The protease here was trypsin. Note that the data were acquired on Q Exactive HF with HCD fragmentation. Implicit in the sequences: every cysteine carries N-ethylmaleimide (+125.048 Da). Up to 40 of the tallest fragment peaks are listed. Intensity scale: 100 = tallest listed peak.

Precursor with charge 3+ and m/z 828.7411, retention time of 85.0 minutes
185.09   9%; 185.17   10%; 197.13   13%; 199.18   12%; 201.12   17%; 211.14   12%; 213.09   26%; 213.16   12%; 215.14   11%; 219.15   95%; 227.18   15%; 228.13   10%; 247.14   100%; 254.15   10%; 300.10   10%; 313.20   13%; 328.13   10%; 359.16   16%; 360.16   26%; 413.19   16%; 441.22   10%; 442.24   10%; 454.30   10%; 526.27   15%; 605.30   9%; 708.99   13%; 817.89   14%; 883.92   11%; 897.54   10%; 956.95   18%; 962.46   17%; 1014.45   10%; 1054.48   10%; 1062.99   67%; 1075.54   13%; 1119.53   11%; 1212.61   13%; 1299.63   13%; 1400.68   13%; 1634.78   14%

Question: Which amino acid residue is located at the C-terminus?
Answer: Residue: lysine (K).

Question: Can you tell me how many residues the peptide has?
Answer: Peptide length = 21 residues.

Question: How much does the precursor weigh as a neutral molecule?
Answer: Take the m/z, subtract 1.00728, multiply what remains by 3, and you get 2483.201 Da.

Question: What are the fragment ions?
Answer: y3 at 313.20 | y4 at 442.24 | y5 at 605.30 | y8 at 962.46 | y9 at 1075.54 | y10 at 1212.61 | y11 at 1299.63 | y12 at 1400.68 | y14 at 1634.78 | y14++ at 817.89 | y16++ at 956.95 | y18++ at 1062.99 | y18+++ at 708.99 | y19++ at 1119.53 | b2 at 247.14 | b15++ at 883.92 | y18-NH3++ at 1054.48 | a2 at 219.15 | internal-PD-CO at 185.09 | internal-VI-CO at 185.17 | internal-IP at 211.14 | internal-PD at 213.09 | internal-VI at 213.16 | internal-PDF at 360.16

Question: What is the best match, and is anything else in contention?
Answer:
1. FVIPDFMSFTSHIDELYESAK(+8) | 90%